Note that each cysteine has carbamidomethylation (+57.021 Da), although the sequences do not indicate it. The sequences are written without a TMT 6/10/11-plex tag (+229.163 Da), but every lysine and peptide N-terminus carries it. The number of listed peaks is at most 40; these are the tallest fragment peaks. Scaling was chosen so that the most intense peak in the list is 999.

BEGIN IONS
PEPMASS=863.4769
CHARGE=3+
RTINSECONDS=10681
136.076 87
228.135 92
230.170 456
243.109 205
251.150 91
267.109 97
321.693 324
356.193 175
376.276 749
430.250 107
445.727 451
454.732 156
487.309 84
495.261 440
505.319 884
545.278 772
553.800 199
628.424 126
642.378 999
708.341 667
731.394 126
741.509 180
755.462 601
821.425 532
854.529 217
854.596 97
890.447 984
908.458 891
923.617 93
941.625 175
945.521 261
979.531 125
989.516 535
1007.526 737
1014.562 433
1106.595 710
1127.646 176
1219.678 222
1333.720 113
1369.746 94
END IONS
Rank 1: AEDYLSVVLNQLCVLHEK
Confidence: 0.99
Mods: only the fixed ones; Molecular formula: C110[13C]8H192N26[15N]2O34S; Theoretical neutral mass: 2587.4086 Da; Error: +0.1 ppm; Bonds covered: 16 of 17; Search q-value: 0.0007; Neutral mass: 2587.409 Da; Specificity: one end was not made by the enzyme; Residues the ladder does not order: A1-E2
Marked peaks:
376.276: y1
505.319: y2
642.378: y3
321.693: y3^2
755.462: y4
854.529: y5
1014.562: y6
1127.646: y7
1369.746: y9
430.250: b2
545.278: b3
708.341: b4
821.425: b5
908.458: b6
1007.526: b7
1106.595: b8
1219.678: b9
1333.720: b10
487.309: y2-18
890.447: b6-18
989.516: b7-18
979.531: a7
228.135: internal LN
243.109: internal NQ
251.150: internal LH
267.109: internal HE
356.193: internal LNQ
136.076: imm(Y)
230.170: intact tag

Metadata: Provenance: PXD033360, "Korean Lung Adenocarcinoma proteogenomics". Taxonomy: Homo sapiens. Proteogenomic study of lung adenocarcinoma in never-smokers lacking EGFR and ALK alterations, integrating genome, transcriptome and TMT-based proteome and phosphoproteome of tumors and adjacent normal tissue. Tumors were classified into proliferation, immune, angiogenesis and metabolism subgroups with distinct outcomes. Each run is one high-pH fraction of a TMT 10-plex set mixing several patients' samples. The sample: material: lung tissue; clinical group: never-smoker lung adenocarcinoma without EGFR or ALK alteration; extract: tryptic peptides, high-pH reversed-phase fraction, global proteome; fraction: 17. Enzyme: trypsin. Fragmentation: HCD; instrument: Q Exactive.